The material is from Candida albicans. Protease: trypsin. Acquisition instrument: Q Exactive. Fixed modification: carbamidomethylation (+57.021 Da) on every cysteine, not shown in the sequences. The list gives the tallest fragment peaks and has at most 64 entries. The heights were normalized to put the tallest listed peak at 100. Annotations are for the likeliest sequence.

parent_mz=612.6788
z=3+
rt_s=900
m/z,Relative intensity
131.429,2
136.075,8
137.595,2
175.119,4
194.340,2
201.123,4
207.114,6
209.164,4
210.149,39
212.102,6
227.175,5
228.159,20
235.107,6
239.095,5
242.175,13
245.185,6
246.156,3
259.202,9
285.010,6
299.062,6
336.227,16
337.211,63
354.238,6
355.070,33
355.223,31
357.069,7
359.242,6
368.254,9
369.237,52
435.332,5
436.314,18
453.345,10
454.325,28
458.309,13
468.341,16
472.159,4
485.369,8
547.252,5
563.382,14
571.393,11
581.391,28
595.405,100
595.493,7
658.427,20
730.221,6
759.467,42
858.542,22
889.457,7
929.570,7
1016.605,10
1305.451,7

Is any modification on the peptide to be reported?
No reportable modification.

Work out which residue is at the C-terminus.
Arginine, symbol R.

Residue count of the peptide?
Residues: 19.

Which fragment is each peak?
175.119 y_1
246.156 y_2
359.242 y_3
458.309 y_4
571.393 y_5
658.427 y_6
759.467 y_7
858.542 y_8
929.570 y_9
1016.605 y_10
235.107 b_2
547.252 b_6-H2O
207.114 a_2
136.075 imm. Y

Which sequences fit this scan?
YATASAIAASAVTSLVLAR
P(correct): 0.99

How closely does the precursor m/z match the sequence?
The expected m/z is 612.6790, making the error -0.4 ppm.